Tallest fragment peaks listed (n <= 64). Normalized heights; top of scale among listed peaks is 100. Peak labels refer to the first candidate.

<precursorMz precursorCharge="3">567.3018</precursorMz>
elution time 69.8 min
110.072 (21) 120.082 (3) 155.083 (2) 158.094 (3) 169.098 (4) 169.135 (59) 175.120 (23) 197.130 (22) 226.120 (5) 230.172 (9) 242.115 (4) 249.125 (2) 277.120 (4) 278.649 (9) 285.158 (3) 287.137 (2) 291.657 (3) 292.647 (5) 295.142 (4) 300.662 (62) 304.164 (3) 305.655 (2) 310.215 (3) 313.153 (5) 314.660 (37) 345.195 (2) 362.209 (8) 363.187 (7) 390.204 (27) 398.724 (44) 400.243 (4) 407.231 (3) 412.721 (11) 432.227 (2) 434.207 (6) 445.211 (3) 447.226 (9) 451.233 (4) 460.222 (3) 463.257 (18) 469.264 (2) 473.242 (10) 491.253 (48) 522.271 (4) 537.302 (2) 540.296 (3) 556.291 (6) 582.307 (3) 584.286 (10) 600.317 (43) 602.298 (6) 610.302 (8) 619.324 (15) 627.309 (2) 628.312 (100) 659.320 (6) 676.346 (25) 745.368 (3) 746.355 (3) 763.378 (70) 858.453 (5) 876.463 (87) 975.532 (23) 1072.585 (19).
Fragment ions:
mz,ion
110.072,imm H
120.082,imm F
155.083,GP internal
158.094,y1-NH3
169.098,PA internal
169.135,PV-CO internal
175.120,y1
197.130,PV internal
226.120,y3++
230.172,intact tag
242.115,SGP internal
249.125,FE-CO internal
277.120,FE internal
287.137,y2-NH3
304.164,y2
305.655,b3-H2O++
310.215,PVL internal
313.153,SGPA internal
314.660,b3++
362.209,a1
363.187,b4++
390.204,b1
412.721,b5++
434.207,y3-NH3
445.211,PAFE internal
451.233,y3
463.257,a2
469.264,b6++
473.242,b2-H2O
491.253,b2
522.271,y4
600.317,a3
602.298,y5-NH3
610.302,b3-H2O
619.324,y5
628.312,b3
659.320,y6-NH3
676.346,y6
745.368,y7-H2O
746.355,y7-NH3
763.378,y7
858.453,y8-H2O
876.463,y8
975.532,y9
1072.585,y10
Putative peptide: (tmt)-C(cam)THPVLSGPAFER
Assignment confidence: 0.99
PTMs: a TMT 6/10/11-plex tag on the N-terminus and carbamidomethylation on C1
Molecular formula: C72[13C]4H119N20[15N]O21S
Cleavages seen: 12 of 12
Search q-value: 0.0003
Source protein: Ribose-phosphate pyrophosphokinase (prs, B8FY56)
Residues: 248-260
Taxon: Desulfitobacterium hafniense
Neutral mass: 1698.884 Da
Cleavage: one end was not made by the enzyme
Residues the ladder does not order: none

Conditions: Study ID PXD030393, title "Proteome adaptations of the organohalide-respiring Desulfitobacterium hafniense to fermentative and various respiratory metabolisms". organism=Desulfitobacterium hafniense DCB-2. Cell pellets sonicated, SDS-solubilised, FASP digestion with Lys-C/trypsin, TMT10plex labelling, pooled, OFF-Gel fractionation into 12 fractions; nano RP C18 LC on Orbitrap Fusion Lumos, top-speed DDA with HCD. The sample was digested using trypsin. The peptide ions were fragmented by HCD; the mass spectrometer was Orbitrap Fusion Lumos.